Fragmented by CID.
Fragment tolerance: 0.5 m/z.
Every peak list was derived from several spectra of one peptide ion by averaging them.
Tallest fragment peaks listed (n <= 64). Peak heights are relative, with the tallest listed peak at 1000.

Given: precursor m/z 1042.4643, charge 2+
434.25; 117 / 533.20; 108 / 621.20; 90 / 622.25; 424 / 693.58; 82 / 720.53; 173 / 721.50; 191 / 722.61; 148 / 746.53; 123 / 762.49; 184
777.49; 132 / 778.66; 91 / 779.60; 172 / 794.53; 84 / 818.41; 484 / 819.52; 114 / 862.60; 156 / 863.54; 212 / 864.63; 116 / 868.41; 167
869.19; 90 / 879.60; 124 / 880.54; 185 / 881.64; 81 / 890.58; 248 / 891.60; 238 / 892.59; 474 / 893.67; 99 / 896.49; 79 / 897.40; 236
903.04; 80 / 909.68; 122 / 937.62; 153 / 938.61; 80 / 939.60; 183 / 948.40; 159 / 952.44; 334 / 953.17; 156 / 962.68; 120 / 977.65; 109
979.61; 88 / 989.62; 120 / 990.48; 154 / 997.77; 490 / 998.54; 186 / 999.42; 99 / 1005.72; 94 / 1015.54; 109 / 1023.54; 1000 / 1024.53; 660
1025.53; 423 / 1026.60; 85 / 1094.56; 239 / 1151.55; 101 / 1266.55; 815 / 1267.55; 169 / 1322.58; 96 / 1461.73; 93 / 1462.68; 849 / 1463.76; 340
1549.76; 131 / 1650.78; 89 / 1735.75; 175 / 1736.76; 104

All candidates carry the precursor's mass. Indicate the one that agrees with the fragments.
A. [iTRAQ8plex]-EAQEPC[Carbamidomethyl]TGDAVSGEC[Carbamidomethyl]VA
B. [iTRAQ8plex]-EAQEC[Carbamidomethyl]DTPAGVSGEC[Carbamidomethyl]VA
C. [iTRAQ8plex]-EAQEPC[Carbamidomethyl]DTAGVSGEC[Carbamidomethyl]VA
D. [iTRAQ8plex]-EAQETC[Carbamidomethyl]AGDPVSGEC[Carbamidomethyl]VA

(D)
How many b and y ions does each candidate match? 9 for A, 10 for B, 10 for C and 16 for D.

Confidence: 0.99
Assigned peaks:
1023.54 b6
1462.68 b11
1266.55 b9
1024.53 b6 M+1
818.41 y8
622.25 y6
1463.76 b11 M+1
1094.56 b7
863.54 b5
721.50 y7
762.49 b4
1735.75 b14
1267.55 b9 M+1
990.48 y10
1549.76 b12
434.25 b1
864.63 b5 M+1
819.52 y8 M+1
1736.76 b14 M+1
1151.55 b8
1322.58 y13
1650.78 y16